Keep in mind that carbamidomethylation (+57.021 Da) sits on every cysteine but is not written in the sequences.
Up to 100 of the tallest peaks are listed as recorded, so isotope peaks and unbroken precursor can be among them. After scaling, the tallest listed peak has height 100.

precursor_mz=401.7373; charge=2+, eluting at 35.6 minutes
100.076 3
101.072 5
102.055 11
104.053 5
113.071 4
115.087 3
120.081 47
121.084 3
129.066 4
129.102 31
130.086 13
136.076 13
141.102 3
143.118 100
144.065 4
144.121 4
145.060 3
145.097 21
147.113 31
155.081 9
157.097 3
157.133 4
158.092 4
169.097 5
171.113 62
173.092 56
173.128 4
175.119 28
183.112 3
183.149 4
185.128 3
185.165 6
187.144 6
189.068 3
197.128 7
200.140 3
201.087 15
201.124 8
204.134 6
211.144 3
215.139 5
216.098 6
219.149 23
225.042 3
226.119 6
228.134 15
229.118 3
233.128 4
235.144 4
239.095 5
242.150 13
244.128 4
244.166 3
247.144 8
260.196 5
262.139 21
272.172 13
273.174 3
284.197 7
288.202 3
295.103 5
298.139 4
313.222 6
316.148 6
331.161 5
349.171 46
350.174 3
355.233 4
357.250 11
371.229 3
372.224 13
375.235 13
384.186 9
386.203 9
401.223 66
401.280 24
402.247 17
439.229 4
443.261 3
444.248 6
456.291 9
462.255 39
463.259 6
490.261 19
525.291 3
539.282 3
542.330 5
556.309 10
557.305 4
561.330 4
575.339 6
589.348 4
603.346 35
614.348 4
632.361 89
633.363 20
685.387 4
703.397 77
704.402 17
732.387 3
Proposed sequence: VAGILSDK (very strong)
PTMs: none; Precursor mass error: +0.5 ppm; Cleavages seen: 7 of 7; Observed mass: 801.460 Da; Residues the ladder does not order: none
Assigned peaks: a_2 143.12, y_6 632.36, y_7 703.40, b_2 171.11, y_3 349.17, y_4 462.26, y_1-H2O 129.10, y_1 147.11, y_2 262.14, y_6 iso1 633.36, y_7 iso1 704.40, b_3 228.13, int AGI 242.15, y_1-NH3 130.09, int LS 201.12, int GIL 284.20, y_5 575.34, int LSD 316.15, y_4 iso1 463.26, y_4-H2O 444.25, y_3-H2O 331.16, int AG-CO 101.07, y_2-H2O 244.13, int AG 129.07, y_7-H2O 685.39, y_6-H2O 614.35, int LSD-H2O 298.14, int LS-CO 173.13, a_2 iso1 144.12, int AGIL 355.23, y_3 iso1 350.17, int LS-H2O 183.11, a_3 200.14, int GILS 371.23

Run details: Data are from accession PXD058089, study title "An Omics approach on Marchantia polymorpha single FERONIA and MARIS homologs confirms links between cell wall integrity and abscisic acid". Sample organism: Marchantia polymorpha. The sample: run type: fraction series; material: thallus with rhizoids; pooled conditions: Tak-1, Tak-2, Mpfer-1, Mpmri-1; extract: strong cation exchange fractionation; fraction: SCX fraction 6. Proteolysis: trypsin. Precursors were fragmented using HCD; instrument: Q Exactive Plus.